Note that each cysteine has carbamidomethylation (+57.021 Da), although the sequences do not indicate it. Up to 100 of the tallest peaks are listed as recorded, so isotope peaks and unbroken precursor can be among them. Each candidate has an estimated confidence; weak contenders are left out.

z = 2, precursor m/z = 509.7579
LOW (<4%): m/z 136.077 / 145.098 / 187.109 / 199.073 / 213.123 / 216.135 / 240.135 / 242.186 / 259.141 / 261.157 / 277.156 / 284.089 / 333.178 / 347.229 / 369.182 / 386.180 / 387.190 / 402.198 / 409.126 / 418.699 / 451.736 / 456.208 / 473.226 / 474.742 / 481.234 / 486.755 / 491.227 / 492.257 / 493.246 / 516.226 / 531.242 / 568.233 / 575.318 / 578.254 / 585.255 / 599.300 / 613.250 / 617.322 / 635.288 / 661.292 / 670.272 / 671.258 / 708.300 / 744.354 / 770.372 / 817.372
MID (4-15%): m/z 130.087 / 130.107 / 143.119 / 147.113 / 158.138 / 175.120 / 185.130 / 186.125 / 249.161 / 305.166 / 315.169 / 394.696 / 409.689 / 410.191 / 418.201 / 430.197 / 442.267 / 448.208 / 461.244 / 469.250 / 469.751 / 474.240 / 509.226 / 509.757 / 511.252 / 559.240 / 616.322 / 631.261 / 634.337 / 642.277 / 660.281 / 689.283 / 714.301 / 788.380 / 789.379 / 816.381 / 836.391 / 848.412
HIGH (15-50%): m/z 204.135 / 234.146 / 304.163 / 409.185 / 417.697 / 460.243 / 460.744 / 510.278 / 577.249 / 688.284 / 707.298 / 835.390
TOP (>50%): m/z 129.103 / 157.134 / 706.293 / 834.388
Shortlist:
1. AIKEES[+27.9949]EGK	high, 90%
Monoisotopic mass: 1017.4979 Da; Mass error: +3.3 ppm; Explained intensity: 63%; Backbone bonds with an ion: 8 of 8; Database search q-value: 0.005; Measured neutral mass: 1017.501 Da
Annotated peaks: 147.11 is y1, 204.14 is y2, 333.18 is y3, 448.21 is y4, 577.25 is y5, 706.29 is y6, 834.39 is y7, 417.70 is y7^2, 474.24 is y8^2, 185.13 is b2, 442.27 is b4, 129.10 is y1-18, 130.09 is y1-17, 186.13 is y2-18, 187.11 is y2-17, 315.17 is y3-18, 430.20 is y4-18, 559.24 is y5-18, 688.28 is y6-18, 816.38 is y7-18, 409.19 is y7-17^2, 213.12 is b4-17^2, 277.16 is b5-18^2, 157.13 is a2, 509.76 is precursor^2, 242.19 is internal IK, 387.19 is internal KEE, 130.11 is y1-18+i, 158.14 is a2+i, 409.69 is y7-17^2+i, 418.20 is y7^2+i, 418.70 is y7^2+2i, 474.74 is y8^2+i, 578.25 is y5+i, 689.28 is y6-18+i, 707.30 is y6+i, 708.30 is y6+2i, 835.39 is y7+i, 836.39 is y7+2i

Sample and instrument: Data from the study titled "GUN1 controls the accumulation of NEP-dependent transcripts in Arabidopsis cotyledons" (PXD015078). Sample organism: Arabidopsis thaliana. Experimental condition: strain: Col-0; genotype: wild type; material: seedlings (cotyledons); treatment: lincomycin; time: 6 days after sowing; extract: soluble protein fraction. Cleavage enzyme: trypsin. Instrument for these spectra: Q Exactive.